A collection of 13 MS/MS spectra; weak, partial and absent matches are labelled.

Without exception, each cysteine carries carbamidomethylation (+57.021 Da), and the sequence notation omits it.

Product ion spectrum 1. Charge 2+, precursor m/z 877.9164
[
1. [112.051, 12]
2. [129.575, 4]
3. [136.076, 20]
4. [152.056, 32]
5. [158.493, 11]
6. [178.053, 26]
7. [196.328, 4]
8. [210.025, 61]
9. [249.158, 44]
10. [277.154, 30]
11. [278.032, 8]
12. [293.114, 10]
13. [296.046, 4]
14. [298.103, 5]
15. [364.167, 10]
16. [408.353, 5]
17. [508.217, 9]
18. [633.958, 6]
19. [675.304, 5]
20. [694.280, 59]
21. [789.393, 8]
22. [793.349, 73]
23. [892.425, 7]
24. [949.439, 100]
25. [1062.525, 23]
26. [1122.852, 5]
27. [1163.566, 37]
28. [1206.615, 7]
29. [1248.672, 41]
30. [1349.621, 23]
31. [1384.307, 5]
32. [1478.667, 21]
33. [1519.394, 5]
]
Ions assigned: 364.167 y3 +CGK | 508.217 y5 +SG | 694.280 y7 +GE | 793.349 y8 +V | 892.425 y9 +V | 949.439 y10 +G | 1062.525 y11 +L | 1163.566 y12 +T | 1349.621 y14 +GE | 1478.667 y15 +E | 277.154 b2 +LY | 675.304 b6-H2O | 249.158 a2 | 293.114 int(YE) | 136.076 imm Y
Likeliest peptide: LYEGETLGVVGESGCGK (0.99)

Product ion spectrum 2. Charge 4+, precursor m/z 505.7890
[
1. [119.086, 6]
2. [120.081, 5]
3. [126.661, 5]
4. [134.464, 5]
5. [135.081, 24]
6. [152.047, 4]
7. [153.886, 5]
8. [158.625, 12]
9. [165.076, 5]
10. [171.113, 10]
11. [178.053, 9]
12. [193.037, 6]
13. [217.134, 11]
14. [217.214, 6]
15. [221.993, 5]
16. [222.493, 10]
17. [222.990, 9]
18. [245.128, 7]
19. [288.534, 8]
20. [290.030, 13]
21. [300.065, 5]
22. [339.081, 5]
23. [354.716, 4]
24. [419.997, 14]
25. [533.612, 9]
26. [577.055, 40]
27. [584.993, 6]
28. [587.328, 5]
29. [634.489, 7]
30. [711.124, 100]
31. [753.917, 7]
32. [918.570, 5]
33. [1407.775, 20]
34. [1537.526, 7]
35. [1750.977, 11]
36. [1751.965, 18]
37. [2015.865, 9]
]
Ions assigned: 1407.775 y14 | 753.917 y15 2+ +V | 1750.977 y17 +PF | 171.113 b2 +IG | 120.081 imm F
Likeliest peptide: IGVPFVDGGVIKAEVVAHGR (0.60)

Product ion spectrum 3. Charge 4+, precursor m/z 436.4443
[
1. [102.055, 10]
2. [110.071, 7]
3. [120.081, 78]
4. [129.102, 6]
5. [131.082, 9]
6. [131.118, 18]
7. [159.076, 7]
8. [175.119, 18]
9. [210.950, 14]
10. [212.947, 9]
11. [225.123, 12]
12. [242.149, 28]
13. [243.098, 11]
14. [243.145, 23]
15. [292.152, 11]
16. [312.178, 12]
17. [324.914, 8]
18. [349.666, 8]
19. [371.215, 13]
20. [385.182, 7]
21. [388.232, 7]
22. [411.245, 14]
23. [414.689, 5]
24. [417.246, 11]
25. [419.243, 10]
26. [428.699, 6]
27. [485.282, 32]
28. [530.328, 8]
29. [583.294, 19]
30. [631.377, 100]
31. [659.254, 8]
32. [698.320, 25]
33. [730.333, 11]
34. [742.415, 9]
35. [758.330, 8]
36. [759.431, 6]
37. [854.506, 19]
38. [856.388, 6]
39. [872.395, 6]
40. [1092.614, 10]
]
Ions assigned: 175.119 y1 +R | 312.178 y2 +H | 411.245 y3 +V | 583.294 y5 +GD | 292.152 y5 2+ | 698.320 y6 +D | 349.666 y6 2+ | 385.182 y7 2+ +A | 856.388 y8 +S | 428.699 y8 2+ | 659.254 b6 | 758.330 b7 +V | 730.333 a7 | 102.055 imm E | 110.071 imm H | 120.081 imm F
Likeliest peptide: FGMHADVESADGDVHR (0.99)

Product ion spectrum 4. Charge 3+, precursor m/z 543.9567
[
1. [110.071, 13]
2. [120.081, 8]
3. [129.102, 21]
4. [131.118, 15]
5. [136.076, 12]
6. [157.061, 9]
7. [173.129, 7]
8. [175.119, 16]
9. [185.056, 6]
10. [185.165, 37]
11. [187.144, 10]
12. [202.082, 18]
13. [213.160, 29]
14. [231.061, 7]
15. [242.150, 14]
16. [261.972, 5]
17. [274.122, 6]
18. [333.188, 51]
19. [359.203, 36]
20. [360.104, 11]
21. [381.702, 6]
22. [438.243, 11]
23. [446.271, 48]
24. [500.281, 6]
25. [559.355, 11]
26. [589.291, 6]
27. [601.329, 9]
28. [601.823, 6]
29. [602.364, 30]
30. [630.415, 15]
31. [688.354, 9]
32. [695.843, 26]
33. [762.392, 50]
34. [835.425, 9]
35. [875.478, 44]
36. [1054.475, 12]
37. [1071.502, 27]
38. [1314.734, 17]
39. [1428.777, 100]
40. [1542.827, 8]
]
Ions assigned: 175.119 y1 +R | 333.188 y3 +GT | 446.271 y4 +L | 559.355 y5 +L | 601.329 y10 2+ | 1314.734 y11 +I | 1428.777 y12 +N | 1542.827 y13 +N | 202.082 b2 +SN | 1071.502 b9 | 185.056 b2-NH3 | 1054.475 b9-NH3
Likeliest peptide: SNNIRIEEDLLGTR (0.99)

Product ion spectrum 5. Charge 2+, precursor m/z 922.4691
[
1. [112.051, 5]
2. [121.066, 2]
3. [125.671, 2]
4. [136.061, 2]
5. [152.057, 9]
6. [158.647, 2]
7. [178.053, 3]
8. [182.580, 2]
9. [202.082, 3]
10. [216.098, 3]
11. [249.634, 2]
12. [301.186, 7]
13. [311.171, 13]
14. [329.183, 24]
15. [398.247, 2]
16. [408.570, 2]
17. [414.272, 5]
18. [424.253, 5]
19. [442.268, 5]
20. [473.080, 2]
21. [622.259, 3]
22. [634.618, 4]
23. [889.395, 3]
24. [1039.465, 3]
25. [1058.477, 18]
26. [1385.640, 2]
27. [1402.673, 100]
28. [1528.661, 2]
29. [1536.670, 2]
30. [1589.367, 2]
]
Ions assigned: 622.259 y5 | 1402.673 y13 | 216.098 b3 +GGT | 329.183 b4 +L | 442.268 b5 +I | 889.395 y8-NH3 | 1385.640 y13-NH3 | 311.171 b4-H2O | 424.253 b5-H2O | 301.186 a4 | 414.272 a5 | 202.082 int(SN)
Likeliest peptide: GGTLIPVQTAQGVSNNCK (0.60)

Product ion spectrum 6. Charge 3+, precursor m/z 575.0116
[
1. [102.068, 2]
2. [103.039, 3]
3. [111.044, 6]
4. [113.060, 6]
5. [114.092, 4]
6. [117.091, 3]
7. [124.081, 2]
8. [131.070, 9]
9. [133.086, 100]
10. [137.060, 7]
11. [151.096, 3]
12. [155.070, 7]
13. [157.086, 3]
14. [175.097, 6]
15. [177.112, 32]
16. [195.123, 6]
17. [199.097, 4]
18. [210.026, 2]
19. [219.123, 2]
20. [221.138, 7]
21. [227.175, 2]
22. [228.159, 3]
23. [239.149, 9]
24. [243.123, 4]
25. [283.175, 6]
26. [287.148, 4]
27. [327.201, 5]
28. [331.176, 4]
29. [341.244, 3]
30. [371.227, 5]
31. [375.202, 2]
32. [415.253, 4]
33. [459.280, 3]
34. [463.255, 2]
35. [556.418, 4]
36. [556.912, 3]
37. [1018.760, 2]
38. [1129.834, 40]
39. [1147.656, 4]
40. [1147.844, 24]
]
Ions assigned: 459.280 y8 2+ | 227.175 b2 +LL
Likeliest peptide: LLAKGVSHLLSSQLTR (0.60)

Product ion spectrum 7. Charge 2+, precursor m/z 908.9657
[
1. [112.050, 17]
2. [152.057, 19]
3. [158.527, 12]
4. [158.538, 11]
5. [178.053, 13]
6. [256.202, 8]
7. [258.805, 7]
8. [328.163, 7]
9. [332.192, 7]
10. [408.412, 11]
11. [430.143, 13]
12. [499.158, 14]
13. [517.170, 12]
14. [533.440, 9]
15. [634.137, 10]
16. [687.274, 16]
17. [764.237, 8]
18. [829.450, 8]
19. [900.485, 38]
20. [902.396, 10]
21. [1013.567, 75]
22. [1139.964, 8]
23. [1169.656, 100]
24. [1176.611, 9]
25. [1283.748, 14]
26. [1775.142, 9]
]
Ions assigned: 332.192 y3 +NAK | 829.450 y7 | 900.485 y8 +A | 1013.567 y9 +L | 1169.656 y11 +GV | 517.170 b5-H2O | 687.274 b7-H2O
Likeliest peptide: EM[+15.9949]NGSLGVLAQQLQNAK (0.90)

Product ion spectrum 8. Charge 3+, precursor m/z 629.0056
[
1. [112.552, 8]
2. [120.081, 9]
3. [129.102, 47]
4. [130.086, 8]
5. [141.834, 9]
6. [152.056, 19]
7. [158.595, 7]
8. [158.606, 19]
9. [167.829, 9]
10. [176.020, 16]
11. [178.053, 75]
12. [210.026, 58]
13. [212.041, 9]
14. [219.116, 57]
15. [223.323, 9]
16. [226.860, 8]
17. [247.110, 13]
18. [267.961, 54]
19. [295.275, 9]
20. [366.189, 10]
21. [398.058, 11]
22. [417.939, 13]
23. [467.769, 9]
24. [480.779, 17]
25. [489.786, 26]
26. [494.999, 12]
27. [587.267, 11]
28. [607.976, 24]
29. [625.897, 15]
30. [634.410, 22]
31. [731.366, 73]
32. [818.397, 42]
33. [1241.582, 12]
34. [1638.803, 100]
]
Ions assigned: 731.366 y7 | 366.189 y7 2+ | 818.397 y8 +S | 489.786 b10-H2O 2+
Likeliest peptide: KVEIPGVATTASPSSEVGR (0.60)

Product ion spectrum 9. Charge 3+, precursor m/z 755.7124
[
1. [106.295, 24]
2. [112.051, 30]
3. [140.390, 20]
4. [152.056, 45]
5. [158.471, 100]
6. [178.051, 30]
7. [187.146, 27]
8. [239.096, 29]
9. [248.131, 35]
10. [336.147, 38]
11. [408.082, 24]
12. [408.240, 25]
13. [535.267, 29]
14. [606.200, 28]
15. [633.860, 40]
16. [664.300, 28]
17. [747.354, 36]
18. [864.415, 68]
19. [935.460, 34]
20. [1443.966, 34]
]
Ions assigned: 535.267 y4 | 664.300 y5 +E | 864.415 y7 +SL | 935.460 y8 +A
Likeliest peptide: IGVTKQDNTIEMASLESCIR (0.60)

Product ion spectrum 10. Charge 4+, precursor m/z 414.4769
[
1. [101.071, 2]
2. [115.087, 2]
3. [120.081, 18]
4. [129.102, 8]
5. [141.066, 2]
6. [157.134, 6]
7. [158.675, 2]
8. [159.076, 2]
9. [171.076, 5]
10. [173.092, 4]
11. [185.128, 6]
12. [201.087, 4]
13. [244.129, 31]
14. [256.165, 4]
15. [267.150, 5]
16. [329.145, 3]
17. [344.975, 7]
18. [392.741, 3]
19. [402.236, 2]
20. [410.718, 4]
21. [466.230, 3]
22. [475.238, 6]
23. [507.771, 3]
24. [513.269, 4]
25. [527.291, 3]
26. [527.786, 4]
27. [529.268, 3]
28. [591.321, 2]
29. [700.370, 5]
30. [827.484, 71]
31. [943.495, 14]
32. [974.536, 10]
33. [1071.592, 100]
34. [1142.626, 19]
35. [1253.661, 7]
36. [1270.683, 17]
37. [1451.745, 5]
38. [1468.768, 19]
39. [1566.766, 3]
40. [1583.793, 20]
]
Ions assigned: 974.536 y8 | 1071.592 y9 +P | 1142.626 y10 +A | 1270.683 y11 +Q | 700.370 y12 2+ +E | 185.128 b2 +LA | 256.165 b3 +A | 513.269 b5 +EQ | 129.102 y1-H2O | 527.291 y9-H2O 2+ | 527.786 y9-NH3 2+ | 1253.661 y11-NH3 | 157.134 a2 | 141.066 int(TG-H2O) | 159.076 int(TG) | 173.092 int(AE-CO) | 201.087 int(AE) | 329.145 int(AEQ) | 101.071 imm Q
Likeliest peptide: LAAEQAPTGRVEREK (0.90)

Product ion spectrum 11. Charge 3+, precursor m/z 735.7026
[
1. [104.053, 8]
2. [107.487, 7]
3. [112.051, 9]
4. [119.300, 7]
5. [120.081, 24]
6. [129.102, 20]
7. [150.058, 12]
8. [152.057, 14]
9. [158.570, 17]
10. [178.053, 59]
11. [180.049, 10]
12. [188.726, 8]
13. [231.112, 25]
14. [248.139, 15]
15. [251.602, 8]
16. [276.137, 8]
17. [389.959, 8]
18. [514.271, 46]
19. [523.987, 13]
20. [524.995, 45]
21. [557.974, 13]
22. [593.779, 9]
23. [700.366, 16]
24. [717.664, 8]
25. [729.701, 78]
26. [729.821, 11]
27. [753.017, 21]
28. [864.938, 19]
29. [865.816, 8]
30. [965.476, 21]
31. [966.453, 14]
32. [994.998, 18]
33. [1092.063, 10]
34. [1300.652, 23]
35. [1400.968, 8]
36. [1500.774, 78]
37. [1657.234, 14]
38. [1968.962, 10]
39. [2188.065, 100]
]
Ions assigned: 514.271 y5 | 1300.652 y13 | 700.366 y14 2+ +V | 1500.774 y15 +T | 864.938 y17 2+ +DI | 965.476 y19 2+ +NS | 276.137 b2 +QF | 248.139 a2 | 729.701 prec-H2O 3+ | 120.081 imm F
Likeliest peptide: QFNSDITVTNLDGTGKPANGR (0.90)

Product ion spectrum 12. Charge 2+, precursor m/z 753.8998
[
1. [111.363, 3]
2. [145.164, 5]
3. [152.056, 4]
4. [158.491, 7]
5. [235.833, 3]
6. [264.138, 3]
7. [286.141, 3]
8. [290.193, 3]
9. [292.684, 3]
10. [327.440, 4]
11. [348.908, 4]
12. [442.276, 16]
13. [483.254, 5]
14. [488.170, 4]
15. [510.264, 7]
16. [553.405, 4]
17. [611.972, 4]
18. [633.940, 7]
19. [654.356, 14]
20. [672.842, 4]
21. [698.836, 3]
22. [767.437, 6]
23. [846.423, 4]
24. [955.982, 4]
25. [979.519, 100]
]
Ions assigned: 442.276 y4 | 654.356 y6 +PD | 767.437 y7 +I | 979.519 y9 +PD | 510.264 b6-H2O
Likeliest peptide: GVGNSIPDIPDPVAR (0.90)

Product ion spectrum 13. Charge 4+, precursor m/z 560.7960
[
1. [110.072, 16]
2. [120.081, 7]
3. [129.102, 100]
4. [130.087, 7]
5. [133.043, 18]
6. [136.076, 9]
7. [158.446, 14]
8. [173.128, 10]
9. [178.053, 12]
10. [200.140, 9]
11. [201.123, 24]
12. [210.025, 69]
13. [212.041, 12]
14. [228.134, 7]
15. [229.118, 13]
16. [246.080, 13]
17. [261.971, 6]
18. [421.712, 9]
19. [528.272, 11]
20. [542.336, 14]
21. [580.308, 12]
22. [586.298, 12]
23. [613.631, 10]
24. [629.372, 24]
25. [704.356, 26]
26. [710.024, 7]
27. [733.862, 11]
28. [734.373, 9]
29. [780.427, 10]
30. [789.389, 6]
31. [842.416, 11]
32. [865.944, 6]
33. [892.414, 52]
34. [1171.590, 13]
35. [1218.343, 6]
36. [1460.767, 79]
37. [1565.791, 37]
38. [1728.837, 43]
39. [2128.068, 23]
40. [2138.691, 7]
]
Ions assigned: 629.372 y5 | 1171.590 y10 | 586.298 y10 2+ | 733.862 y13 2+ +ASH | 1565.791 y14 +V | 1728.837 y15 +Y | 129.102 y1-H2O | 130.087 y1-NH3 | 110.072 imm H | 133.043 imm C(cam) | 136.076 imm Y
Likeliest peptide: IKAAQYVASHPGEVCPAKWK (0.90)

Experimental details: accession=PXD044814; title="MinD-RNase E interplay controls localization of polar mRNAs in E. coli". Sampled organism(s): Escherichia coli. The proteins had been digested by trypsin. The measurements were made on Q Exactive Plus. Where isotope peaks gave a fragment's charge, it was converted to its singly charged m/z.